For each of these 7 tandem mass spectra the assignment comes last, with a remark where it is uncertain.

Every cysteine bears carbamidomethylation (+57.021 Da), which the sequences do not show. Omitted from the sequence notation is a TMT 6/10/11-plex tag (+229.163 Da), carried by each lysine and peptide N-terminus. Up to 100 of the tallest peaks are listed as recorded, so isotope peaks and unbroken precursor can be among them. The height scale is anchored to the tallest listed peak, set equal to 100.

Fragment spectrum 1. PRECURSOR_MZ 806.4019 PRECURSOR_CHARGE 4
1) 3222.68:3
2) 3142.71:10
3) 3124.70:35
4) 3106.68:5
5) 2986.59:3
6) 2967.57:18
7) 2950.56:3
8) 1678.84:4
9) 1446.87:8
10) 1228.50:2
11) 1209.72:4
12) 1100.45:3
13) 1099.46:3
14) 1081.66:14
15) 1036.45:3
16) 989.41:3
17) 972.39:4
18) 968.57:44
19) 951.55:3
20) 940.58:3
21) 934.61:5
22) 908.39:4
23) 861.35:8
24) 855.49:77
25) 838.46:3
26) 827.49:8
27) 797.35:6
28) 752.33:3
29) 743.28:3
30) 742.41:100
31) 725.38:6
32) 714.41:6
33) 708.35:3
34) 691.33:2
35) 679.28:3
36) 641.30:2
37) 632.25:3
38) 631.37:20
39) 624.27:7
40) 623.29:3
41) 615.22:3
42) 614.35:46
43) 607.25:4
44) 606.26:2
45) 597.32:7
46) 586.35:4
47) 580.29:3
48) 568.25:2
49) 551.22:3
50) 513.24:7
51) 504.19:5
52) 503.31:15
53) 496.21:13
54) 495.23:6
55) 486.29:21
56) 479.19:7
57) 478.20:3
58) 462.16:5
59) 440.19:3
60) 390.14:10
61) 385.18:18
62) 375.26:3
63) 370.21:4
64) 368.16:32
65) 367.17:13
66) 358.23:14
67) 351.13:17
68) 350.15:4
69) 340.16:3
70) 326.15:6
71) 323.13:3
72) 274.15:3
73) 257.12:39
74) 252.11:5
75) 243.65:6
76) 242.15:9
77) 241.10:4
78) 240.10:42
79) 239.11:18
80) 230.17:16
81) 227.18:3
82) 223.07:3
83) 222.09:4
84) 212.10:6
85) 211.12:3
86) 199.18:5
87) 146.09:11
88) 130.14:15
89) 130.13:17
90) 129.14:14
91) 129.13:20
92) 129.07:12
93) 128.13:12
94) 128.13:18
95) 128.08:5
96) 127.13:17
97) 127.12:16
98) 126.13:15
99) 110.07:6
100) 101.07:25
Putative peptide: QQQQLLIQQQQQQQQQQTQQNHM(+15.99)S
Confidence: 99%
Annotation: 101.07: imm(Q) | 110.07: imm(H) | 126.13: reporter | 127.12: reporter | 127.13: reporter | 128.13: reporter | 128.13: reporter | 129.13: reporter | 129.14: reporter | 130.13: reporter | 130.14: reporter | 199.18: int LL-CO | 227.18: int LL | 230.17: intact tag | 242.15: int QL | 252.11: int NH | 257.12: int QQ | 326.15: y3-CH4SO | 358.23: b1 | 370.21: int QQL | 385.18: int QQQ | 390.14: y3 | 440.19: y4-CH4SO | 486.29: b2 | 504.19: y4 | 513.24: int QQQQ | 568.25: y5-CH4SO | 586.35: a3 | 597.32: b3-NH3 | 614.35: b3 | 615.22: y5-NH3 | 632.25: y5 | 714.41: a4 | 725.38: b4-NH3 | 742.41: b4 | 743.28: y6-NH3 | 797.35: y7-CH4SO | 827.49: a5 | 838.46: b5-NH3 | 855.49: b5 | 861.35: y7 | 940.58: a6 | 951.55: b6-NH3 | 968.57: b6 | 972.39: y8-NH3 | 989.41: y8 | 1081.66: b7 | 1099.46: y9-H2O | 1100.45: y9-NH3 | 1209.72: b8 | 1228.50: y10-NH3

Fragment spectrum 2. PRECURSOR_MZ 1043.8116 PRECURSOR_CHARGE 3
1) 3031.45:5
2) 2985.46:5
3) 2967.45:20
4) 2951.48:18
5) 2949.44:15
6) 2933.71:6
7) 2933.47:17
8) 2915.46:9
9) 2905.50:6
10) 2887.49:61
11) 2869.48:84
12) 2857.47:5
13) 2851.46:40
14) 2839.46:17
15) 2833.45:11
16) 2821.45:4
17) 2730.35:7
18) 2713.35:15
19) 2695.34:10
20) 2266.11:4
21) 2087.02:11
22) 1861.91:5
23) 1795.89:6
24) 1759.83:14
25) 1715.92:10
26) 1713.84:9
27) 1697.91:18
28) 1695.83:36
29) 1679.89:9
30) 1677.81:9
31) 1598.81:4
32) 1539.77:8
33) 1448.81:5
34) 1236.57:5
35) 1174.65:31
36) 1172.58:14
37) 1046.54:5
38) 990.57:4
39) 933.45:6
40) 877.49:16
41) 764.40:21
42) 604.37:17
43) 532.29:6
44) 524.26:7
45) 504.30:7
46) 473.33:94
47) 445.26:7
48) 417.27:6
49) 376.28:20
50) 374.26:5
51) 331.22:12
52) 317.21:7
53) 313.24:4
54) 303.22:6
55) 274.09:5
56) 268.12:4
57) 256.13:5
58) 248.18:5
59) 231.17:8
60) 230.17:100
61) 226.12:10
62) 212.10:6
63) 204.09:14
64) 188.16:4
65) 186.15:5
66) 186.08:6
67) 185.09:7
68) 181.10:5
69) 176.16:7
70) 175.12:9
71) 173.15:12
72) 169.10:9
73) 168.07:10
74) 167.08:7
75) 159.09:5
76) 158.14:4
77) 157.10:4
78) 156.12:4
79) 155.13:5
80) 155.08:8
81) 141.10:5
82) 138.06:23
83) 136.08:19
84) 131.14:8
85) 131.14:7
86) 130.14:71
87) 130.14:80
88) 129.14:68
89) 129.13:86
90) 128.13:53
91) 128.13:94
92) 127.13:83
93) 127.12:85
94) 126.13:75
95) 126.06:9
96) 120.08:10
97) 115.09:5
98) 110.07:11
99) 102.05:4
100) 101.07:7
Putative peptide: TNSM(+15.99)S(+79.97)SSGLGSPNRSS(+79.97)PSIICMPK
Confidence: 30%
Not ruled out: TNSM(+15.99)SS(+79.97)SGLGSPNRSS(+79.97)PSIICMPK (prob. 15%); TNSM(+15.99)SSSGLGS(+79.97)PNRSS(+79.97)PSIICMPK (prob. 10%); TNSM(+15.99)SSS(+79.97)GLGSPNRSS(+79.97)PSIICMPK (prob. 10%); anything else (prob. 35%)
Positional isomers that this scan does not fully resolve.
Annotation (first sequence): 126.13: reporter | 127.12: reporter | 127.13: reporter | 128.13: reporter | 128.13: reporter | 129.13: reporter | 129.14: reporter | 130.14: reporter | 130.14: reporter | 131.14: reporter | 131.14: reporter | 230.17: intact tag | 231.17: intact tag iso1 | 303.22: a1 | 331.22: b1 | 376.28: y1 | 417.27: a2 | 445.26: b2 | 473.33: y2 | 504.30: a3 | 532.29: b3 | 604.37: y3 | 764.40: y4 | 877.49: y5 | 933.45: y14-NH3²⁺ | 990.57: y6 | 1174.65: y8 | 1236.57: b11-H3PO4 | 1697.91: y13-H3PO4 | 1795.89: y13 | 2266.11: y19-H2O

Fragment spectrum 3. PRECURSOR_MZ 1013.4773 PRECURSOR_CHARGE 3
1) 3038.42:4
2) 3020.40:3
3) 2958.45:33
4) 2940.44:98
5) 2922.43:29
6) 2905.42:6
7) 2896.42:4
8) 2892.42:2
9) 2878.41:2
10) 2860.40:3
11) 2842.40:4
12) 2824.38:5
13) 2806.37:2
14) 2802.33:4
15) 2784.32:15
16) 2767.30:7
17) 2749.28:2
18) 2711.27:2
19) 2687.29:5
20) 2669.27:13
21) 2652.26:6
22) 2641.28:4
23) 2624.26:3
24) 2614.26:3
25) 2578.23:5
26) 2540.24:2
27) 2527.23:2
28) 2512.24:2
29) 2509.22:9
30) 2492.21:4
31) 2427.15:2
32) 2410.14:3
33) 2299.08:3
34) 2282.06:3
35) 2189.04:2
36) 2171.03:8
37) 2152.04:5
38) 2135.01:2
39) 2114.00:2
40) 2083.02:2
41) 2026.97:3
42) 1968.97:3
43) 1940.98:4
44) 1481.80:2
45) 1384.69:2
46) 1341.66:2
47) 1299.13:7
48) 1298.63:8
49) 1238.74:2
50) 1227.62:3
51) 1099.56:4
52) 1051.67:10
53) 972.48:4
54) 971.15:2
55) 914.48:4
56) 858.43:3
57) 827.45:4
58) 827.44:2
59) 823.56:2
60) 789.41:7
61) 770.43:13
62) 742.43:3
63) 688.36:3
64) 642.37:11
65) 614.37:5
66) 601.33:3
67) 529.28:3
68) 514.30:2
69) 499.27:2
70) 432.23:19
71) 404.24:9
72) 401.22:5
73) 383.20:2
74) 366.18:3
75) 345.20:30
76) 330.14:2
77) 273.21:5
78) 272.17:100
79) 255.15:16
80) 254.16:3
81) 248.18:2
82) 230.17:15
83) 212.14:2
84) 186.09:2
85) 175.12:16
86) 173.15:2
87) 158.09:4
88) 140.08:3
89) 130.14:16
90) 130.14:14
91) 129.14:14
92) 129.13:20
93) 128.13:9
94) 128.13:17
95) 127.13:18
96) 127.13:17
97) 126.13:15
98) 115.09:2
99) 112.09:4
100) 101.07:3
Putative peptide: DSPLQGSGQQNSQAGQRNS(+79.97)TSSIEPR
Confidence: 98%
Annotation: 101.07: imm(Q) | 112.09: imm(R-NH3) | 126.13: reporter | 127.13: reporter | 127.13: reporter | 128.13: reporter | 128.13: reporter | 129.13: reporter | 129.14: reporter | 130.14: reporter | 130.14: reporter | 158.09: y1-NH3 | 175.12: y1 | 186.09: int QG | 230.17: intact tag | 254.16: y2-H2O | 255.15: y2-NH3 | 272.17: y2 | 330.14: int QNS | 345.20: b1 | 383.20: y3-H2O | 401.22: y3 | 404.24: a2 | 432.23: b2 | 514.30: y4 | 529.28: b3 | 601.33: y5 | 614.37: a4 | 642.37: b4 | 688.36: y6 | 742.43: a5 | 770.43: b5 | 789.41: y7 | 827.45: b6 | 858.43: y8-H3PO4 | 914.48: b7 | 972.48: y9-H3PO4 | 1099.56: b9 | 1227.62: b10 | 1298.63: y25-H3PO4²⁺ | 1299.13: y25-H3PO4²⁺ iso1 | 1341.66: b11 | 1384.69: y13-H3PO4 | 1940.98: a17 | 1968.97: b17 | 2026.97: y19-H3PO4 | 2083.02: b18 | 2114.00: y20-H3PO4 | 2152.04: b19-H3PO4 | 2171.03: y21-H3PO4 | 2299.08: y22-H3PO4 | 2427.15: b22-H3PO4 | 2509.22: y24-H3PO4 | 2540.24: b23-H3PO4 | 2669.27: b24-H3PO4 | 3038.42: precursor

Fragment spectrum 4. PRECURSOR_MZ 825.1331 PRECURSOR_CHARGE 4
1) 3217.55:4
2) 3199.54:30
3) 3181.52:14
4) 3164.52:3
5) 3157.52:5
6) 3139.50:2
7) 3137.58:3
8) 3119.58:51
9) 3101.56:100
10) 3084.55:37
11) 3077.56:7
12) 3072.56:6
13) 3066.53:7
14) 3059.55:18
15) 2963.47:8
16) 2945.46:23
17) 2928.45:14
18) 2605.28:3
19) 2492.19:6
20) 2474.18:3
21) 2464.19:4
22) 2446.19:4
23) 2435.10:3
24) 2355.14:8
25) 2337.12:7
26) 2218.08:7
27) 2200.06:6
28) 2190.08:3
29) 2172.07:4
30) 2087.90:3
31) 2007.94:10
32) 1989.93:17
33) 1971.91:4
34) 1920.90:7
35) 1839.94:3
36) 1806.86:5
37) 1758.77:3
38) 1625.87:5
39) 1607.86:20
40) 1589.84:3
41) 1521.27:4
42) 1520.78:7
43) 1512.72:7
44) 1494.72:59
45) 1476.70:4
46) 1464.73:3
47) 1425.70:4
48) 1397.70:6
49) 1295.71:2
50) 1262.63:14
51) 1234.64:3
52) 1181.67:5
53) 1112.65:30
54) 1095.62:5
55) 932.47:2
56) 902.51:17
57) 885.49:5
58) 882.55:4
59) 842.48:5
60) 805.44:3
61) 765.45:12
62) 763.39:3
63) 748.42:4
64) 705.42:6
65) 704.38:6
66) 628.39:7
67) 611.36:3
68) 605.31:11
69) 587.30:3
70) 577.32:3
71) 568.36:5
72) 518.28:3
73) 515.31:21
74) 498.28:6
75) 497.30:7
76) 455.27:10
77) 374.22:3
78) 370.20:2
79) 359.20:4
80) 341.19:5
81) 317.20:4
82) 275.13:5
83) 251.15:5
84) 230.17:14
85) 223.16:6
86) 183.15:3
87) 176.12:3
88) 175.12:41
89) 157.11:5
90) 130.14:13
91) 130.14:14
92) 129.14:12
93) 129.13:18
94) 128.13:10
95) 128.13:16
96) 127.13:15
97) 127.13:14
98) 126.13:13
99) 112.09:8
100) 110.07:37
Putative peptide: SGSGSVGNGSSRYS(+79.97)PSQNS(+79.97)PIHHIPSRR
Confidence: 90%
Annotation: 110.07: imm(H) | 112.09: imm(R-NH3) | 126.13: reporter | 127.13: reporter | 127.13: reporter | 128.13: reporter | 128.13: reporter | 129.13: reporter | 129.14: reporter | 130.14: reporter | 130.14: reporter | 157.11: y1-H2O | 175.12: y1 | 176.12: y1 iso1 | 230.17: intact tag | 317.20: b1 | 341.19: int PSR | 374.22: b2 | 497.30: y4-H2O | 498.28: y4-NH3 | 515.31: y4 | 518.28: b4 | 577.32: a5 | 587.30: b5-H2O | 605.31: b5 | 611.36: y5-NH3 | 628.39: y5 | 704.38: b6 | 748.42: y6-NH3 | 765.45: y6 | 885.49: y7-NH3 | 902.51: y7 | 932.47: b9 | 1095.62: y9-NH3 | 1112.65: y9 | 1181.67: y10-H3PO4 | 1234.64: a12 | 1262.63: b12 | 1295.71: y11-H3PO4 | 1397.70: a13 | 1425.70: b13 | 1494.72: b14-H3PO4 | 1607.86: y14-H3PO4 | 1758.77: b16-H2O | 1806.86: b17-H3PO4 | 1920.90: b18-H3PO4 | 2087.90: b19-H3PO4 | 2435.10: b22-H3PO4

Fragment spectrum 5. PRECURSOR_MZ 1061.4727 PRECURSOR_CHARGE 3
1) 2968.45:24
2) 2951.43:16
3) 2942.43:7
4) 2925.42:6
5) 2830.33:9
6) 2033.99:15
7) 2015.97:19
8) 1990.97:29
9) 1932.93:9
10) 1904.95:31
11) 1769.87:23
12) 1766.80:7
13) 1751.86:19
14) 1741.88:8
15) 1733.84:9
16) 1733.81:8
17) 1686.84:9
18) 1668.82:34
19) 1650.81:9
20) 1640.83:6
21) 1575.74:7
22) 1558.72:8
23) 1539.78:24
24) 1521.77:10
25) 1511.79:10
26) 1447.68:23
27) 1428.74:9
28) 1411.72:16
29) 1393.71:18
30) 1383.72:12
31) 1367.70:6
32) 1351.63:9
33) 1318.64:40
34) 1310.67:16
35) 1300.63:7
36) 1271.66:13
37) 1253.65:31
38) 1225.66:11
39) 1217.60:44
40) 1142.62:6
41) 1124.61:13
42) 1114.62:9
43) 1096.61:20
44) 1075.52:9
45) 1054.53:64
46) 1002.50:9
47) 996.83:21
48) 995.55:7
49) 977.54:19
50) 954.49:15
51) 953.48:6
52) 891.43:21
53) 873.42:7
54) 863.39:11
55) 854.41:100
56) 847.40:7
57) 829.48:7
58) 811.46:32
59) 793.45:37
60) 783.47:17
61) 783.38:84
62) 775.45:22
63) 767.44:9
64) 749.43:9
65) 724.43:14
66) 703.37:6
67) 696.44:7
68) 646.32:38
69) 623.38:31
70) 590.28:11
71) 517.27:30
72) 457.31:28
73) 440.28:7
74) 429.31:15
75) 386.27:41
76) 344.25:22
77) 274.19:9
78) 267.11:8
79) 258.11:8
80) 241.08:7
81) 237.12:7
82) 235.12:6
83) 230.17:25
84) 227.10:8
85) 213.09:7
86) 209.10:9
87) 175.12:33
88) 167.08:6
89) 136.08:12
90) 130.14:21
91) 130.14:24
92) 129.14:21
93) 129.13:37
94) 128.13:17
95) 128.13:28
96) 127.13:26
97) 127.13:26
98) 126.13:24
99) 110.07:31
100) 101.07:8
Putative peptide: RAPSTS(+79.97)PSFEGT(+79.97)QETYTVAHEENVR
Confidence: 75%
Not ruled out: RAPSTSPS(+79.97)FEGT(+79.97)QETYTVAHEENVR (prob. 15%)
Positional isomers that this scan does not fully resolve.
Annotation (first sequence): 101.07: imm(Q) | 110.07: imm(H) | 126.13: reporter | 127.13: reporter | 127.13: reporter | 128.13: reporter | 128.13: reporter | 129.13: reporter | 129.14: reporter | 130.14: reporter | 130.14: reporter | 136.08: imm(Y) | 175.12: y1 | 209.10: int AH | 230.17: intact tag | 258.11: int QE | 267.11: int HE | 274.19: y2 | 386.27: b1 | 429.31: a2 | 440.28: b2-NH3 | 457.31: b2 | 517.27: y4 | 623.38: b4-H2O | 646.32: y5 | 724.43: b5-H2O | 783.38: y6 | 811.46: b6-H3PO4 | 854.41: y7 | 891.43: b6-H2O | 953.48: y8 | 995.55: b8-H3PO4 | 1054.53: y9 | 1075.52: b8-H2O | 1142.62: b9-H3PO4 | 1217.60: y10 | 1271.66: b10-H3PO4 | 1300.63: y11-H2O | 1318.64: y11 | 1351.63: b10-H2O | 1447.68: y12 | 1558.72: y13-NH3 | 1575.74: y13 | 1766.80: b14-H3PO4

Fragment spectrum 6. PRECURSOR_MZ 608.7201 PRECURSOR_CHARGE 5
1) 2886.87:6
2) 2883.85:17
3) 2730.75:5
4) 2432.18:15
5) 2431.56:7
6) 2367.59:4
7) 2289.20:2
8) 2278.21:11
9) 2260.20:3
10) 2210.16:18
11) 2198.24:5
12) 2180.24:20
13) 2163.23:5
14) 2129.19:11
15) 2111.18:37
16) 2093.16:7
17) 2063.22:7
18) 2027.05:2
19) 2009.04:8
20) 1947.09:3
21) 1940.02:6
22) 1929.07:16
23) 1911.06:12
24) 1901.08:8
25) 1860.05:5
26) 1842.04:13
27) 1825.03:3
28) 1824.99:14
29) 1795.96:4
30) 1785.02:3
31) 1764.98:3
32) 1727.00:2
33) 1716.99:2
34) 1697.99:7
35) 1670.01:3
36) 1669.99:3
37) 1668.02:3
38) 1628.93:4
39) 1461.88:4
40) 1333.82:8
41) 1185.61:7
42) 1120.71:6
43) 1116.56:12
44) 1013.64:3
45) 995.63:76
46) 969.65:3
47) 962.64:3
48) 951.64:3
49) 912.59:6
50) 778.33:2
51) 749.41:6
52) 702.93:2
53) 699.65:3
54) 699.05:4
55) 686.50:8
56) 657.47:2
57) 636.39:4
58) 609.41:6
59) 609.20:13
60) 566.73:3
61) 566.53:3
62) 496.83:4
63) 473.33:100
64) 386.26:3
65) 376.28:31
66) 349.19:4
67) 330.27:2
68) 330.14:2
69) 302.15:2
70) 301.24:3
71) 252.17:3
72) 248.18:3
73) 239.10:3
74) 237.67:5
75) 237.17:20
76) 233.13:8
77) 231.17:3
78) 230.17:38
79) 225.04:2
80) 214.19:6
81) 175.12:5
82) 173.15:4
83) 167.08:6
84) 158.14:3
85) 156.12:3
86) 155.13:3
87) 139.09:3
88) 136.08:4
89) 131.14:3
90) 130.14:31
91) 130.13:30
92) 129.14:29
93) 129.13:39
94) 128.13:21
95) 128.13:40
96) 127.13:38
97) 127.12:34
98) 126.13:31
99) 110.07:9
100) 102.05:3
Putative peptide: VKPETPPRQS(+79.97)HSGSIS(+79.97)PYPK
Confidence: 50%
Not ruled out: VKPETPPRQSHS(+79.97)GSIS(+79.97)PYPK (prob. 15%); VKPETPPRQSHSGS(+79.97)IS(+79.97)PYPK (prob. 15%); VKPET(+79.97)PPRQSHSGSIS(+79.97)PYPK (prob. 10%); anything else (prob. 10%)
Positional isomers that this scan does not fully resolve.
Annotation (first sequence): 102.05: imm(E) | 110.07: imm(H) | 126.13: reporter | 127.12: reporter | 127.13: reporter | 128.13: reporter | 128.13: reporter | 129.13: reporter | 129.14: reporter | 130.13: reporter | 130.14: reporter | 131.14: reporter | 136.08: imm(Y) | 230.17: intact tag | 231.17: intact tag iso1 | 237.17: y2²⁺ | 237.67: y2²⁺ iso1 | 301.24: a1 | 376.28: y1 | 473.33: y2 | 636.39: y3 | 686.50: b2 | 912.59: b4 | 995.63: b5-H2O | 1013.64: b5 | 1697.99: b11-H3PO4 | 1785.02: b12-H3PO4 | 1795.96: b11 | 1842.04: b13-H3PO4 | 1929.07: b14-H3PO4 | 1940.02: b13 | 2009.04: b14-H2O | 2027.05: b14

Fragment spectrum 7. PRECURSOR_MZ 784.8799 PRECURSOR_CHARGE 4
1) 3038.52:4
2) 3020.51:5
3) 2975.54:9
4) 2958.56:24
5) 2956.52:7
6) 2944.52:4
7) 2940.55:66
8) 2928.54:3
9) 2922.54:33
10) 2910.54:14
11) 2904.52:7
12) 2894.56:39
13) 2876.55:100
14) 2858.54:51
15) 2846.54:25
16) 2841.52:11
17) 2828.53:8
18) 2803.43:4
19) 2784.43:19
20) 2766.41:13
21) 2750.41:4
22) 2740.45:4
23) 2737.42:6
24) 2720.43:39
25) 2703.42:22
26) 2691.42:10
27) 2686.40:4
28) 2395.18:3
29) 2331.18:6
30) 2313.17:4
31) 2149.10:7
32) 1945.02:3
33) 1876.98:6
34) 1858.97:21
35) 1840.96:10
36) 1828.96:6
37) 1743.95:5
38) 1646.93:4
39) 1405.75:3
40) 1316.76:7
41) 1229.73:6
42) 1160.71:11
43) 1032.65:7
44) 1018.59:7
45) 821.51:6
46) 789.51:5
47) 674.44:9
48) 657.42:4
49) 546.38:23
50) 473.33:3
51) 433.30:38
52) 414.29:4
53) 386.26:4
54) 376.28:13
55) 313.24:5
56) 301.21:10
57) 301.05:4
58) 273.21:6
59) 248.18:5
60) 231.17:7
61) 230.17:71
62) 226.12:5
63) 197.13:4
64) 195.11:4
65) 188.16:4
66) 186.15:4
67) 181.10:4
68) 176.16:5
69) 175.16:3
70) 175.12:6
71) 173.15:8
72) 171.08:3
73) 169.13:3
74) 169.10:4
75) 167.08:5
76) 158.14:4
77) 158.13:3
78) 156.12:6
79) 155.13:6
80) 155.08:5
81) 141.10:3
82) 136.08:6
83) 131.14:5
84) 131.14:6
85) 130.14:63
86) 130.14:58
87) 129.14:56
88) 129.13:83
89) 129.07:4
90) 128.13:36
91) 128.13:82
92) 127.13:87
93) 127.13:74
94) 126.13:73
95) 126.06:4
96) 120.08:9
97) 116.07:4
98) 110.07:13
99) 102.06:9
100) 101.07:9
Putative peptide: ALSSSKQSS(+79.97)S(+79.97)SRDDNM(+15.99)FQIGK
Confidence: 35%
Not ruled out: ALSSSKQSS(+79.97)SS(+79.97)RDDNM(+15.99)FQIGK (prob. 30%); ALSSSKQSSS(+79.97)S(+79.97)RDDNM(+15.99)FQIGK (prob. 20%)
Positional isomers that this scan does not fully resolve.
Annotation (first sequence): 101.07: imm(Q) | 120.08: imm(F) | 126.13: reporter | 127.13: reporter | 127.13: reporter | 128.13: reporter | 128.13: reporter | 129.13: reporter | 129.14: reporter | 130.14: reporter | 130.14: reporter | 131.14: reporter | 131.14: reporter | 230.17: intact tag | 231.17: intact tag iso1 | 273.21: a1 | 301.21: b1 | 376.28: y1 | 414.29: b2 | 433.30: y2 | 473.33: a3 | 546.38: y3 | 657.42: y4-NH3 | 674.44: y4 | 821.51: y5 | 1018.59: y7-CH4SO | 1032.65: b6 | 1160.71: b7 | 1229.73: b8-H2O | 1316.76: b9-H3PO4

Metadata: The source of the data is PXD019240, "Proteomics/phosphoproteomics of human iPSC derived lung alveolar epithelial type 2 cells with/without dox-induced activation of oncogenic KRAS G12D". The sample originates from Homo sapiens. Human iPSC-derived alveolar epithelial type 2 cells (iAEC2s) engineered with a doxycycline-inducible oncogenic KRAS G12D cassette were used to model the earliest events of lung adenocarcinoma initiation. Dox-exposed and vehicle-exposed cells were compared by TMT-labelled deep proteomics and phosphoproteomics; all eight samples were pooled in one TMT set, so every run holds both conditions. Protease used: trypsin. What were the spectra measured on? Q Exactive HF-X. Note that fragments of known charge are reported as if singly charged.